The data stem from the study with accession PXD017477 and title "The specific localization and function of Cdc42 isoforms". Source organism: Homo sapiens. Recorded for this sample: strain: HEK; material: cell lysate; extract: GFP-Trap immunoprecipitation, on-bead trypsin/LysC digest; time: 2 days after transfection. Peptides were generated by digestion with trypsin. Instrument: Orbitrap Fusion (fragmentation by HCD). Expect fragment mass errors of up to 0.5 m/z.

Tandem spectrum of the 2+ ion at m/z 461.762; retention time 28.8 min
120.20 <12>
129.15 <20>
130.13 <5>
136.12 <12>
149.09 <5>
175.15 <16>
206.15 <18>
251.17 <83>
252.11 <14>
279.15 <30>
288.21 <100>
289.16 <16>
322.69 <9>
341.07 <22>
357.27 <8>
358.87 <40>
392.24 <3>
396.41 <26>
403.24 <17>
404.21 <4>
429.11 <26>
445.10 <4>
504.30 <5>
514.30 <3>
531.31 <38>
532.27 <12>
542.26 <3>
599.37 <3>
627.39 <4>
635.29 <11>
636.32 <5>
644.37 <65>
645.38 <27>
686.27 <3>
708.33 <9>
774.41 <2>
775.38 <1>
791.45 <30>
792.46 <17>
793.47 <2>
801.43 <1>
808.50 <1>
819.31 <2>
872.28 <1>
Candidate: MFLKDLR
Match confidence: 99%
Modified residues: none; Matched intensity: 70%; Bonds covered: 6 of 6; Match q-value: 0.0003; Observed mass: 921.509 Da; Order not shown by the fragments: none
Peak annotations: 288.21 [y2], 251.17 [a2], 644.37 [y5], 531.31 [y4], 279.15 [b2], 791.45 [y6], 645.38 [y5 13C], 396.41 [y6^2], 403.24 [y3], 792.46 [y6 13C], 175.15 [y1], 120.20 [immonium F], 532.27 [y4 13C], 635.29 [b5], 322.69 [y5^2], 636.32 [b5 13C], 404.21 [y3 13C], 627.39 [y5-NH3], 392.24 [b3], 514.30 [y4-NH3], 774.41 [y6-NH3]